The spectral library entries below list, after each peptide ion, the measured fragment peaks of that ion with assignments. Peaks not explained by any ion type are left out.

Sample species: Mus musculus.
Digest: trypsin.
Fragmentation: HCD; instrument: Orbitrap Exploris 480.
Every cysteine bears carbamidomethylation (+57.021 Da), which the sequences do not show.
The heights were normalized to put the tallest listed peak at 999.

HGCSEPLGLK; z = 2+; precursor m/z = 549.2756
- 110.071; 999 (immonium H)
- 129.102; 281 (y1-H2O)
- 130.086; 152 (y1-NH3)
- 147.113; 360 (y1)
- 167.093; 39 (a2)
- 195.088; 351 (b2)
- 260.197; 84 (y2)
- 317.219; 181 (y3)
- 334.628; 55 (b6²⁺)
- 355.118; 52 (b3)
- 419.679; 55 (b8²⁺)
- 442.152; 25 (b4)
- 527.357; 245 (y5)
- 540.268; 197 (precursor-H2O²⁺)
- 553.183; 72 (b5-H2O)
- 571.193; 233 (b5)
- 668.246; 27 (b6)
- 743.433; 83 (y7)
- 753.340; 36 (a7)
- 781.329; 100 (b7)
- 820.343; 49 (b8-H2O)
- 838.352; 304 (b8)
- 903.460; 241 (y8)
- 923.440; 77 (a9)
- 933.431; 30 (b9-H2O)
- 951.433; 166 (b9)
- 960.482; 656 (y9)
Reliability: confident, 99%